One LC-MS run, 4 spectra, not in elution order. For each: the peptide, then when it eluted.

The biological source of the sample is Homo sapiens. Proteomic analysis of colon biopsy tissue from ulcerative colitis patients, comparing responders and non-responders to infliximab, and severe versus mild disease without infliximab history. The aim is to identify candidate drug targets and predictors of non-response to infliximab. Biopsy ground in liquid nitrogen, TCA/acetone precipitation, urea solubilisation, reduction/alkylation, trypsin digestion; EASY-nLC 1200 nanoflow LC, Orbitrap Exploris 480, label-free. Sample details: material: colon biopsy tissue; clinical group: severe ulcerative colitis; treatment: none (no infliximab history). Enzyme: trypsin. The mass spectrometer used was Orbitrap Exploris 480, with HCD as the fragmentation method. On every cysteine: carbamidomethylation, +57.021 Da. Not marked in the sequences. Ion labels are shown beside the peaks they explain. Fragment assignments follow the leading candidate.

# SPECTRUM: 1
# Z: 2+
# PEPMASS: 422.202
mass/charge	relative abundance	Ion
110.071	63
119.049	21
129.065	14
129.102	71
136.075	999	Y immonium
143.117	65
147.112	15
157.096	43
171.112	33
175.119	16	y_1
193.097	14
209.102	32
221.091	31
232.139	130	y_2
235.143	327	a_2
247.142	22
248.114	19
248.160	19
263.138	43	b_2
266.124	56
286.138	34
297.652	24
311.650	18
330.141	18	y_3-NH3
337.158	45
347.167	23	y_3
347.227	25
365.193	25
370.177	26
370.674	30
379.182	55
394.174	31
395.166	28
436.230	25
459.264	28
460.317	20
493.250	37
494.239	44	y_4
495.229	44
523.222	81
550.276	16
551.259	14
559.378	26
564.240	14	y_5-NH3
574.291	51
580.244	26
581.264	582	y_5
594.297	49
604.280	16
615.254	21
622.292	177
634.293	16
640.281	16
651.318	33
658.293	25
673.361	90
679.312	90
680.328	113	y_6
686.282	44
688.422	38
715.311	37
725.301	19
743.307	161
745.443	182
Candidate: YVSFDGR
Chance of being right: 99%
Recorded at 17.7 min

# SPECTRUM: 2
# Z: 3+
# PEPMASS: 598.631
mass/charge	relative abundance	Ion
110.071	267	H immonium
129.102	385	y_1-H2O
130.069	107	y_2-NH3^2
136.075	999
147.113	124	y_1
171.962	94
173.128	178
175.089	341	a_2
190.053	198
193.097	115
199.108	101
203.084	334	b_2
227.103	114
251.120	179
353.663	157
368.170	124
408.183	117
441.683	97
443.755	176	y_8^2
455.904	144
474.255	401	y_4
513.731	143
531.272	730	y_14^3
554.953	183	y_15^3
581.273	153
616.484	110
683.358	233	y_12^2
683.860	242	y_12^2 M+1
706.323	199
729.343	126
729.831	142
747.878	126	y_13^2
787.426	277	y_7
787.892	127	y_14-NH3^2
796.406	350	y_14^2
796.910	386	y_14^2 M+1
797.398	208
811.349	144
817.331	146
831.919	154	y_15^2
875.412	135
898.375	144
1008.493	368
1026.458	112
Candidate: MAPEHLNDVNAKPTEK
Chance of being right: 99%
Recorded at 12.2 min

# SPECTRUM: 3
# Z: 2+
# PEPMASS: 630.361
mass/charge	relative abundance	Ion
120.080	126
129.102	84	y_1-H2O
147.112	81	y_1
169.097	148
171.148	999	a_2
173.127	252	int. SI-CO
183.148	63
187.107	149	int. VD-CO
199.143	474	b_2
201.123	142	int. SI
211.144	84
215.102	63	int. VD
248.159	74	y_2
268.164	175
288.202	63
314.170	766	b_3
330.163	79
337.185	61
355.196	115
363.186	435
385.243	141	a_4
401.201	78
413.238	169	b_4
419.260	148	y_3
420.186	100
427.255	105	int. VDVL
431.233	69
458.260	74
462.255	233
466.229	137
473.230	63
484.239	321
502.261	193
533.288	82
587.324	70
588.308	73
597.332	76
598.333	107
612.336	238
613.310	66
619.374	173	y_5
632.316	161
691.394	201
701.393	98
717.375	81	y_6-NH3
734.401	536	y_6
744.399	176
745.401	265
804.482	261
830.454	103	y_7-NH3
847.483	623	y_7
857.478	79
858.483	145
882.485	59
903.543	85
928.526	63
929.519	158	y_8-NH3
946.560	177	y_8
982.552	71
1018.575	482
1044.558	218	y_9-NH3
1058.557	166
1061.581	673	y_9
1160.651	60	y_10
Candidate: VVDVLDSIK(+43.01)TK
Chance of being right: 90%
Recorded at 53.7 min

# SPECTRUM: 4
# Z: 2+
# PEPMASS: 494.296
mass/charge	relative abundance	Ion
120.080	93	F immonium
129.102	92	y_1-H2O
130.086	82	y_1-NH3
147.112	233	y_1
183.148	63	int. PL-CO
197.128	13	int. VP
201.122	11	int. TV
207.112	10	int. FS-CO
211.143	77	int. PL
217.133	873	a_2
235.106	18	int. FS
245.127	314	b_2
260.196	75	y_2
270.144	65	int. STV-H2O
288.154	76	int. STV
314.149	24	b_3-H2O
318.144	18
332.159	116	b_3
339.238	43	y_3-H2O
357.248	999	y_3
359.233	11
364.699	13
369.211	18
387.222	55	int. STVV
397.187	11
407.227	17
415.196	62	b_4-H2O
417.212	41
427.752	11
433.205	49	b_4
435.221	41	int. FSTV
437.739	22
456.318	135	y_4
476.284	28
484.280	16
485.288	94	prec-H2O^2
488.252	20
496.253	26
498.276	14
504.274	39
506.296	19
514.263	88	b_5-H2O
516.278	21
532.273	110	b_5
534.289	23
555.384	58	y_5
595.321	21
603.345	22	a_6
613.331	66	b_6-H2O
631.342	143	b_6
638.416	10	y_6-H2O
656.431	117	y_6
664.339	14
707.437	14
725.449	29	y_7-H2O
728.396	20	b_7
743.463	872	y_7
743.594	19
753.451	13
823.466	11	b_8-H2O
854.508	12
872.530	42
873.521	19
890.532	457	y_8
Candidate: PFSTVVPLK
Chance of being right: 99%
Recorded at 68.0 min